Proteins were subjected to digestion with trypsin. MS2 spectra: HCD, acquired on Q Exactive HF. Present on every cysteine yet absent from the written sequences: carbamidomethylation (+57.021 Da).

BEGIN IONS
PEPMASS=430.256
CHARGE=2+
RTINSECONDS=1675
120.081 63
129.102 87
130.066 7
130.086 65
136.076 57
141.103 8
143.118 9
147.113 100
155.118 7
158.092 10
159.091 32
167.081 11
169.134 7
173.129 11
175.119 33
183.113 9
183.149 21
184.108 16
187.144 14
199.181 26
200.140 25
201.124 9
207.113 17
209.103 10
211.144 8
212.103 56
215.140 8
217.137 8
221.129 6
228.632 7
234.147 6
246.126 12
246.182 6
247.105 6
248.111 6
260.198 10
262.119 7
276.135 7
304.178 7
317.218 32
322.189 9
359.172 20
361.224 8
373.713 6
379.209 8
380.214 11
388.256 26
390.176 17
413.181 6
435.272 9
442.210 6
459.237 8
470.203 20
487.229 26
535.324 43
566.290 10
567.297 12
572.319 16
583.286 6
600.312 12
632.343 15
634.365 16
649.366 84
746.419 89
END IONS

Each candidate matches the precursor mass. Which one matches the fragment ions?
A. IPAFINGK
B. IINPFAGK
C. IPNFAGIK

Answer C: IPNFAGIK. In terms of matched b and y ions, the counts are 5 for A, 3 for B and 10 for C.

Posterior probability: 99%
Peak annotations:
147.11: y1
260.20: y2
317.22: y3
388.26: y4
535.32: y5
649.37: y6
746.42: y7
373.71: y7^2+
211.14: b2
600.31: b6
129.10: y1-18
130.09: y1-17
632.34: y6-17
583.29: b6-17
183.15: a2
572.32: a6
184.11: int. PN-28
212.10: int. PN
262.12: int. NF
276.14: int. FAG
359.17: int. PNF
390.18: int. NFAG
487.23: int. PNFAG
120.08: imm F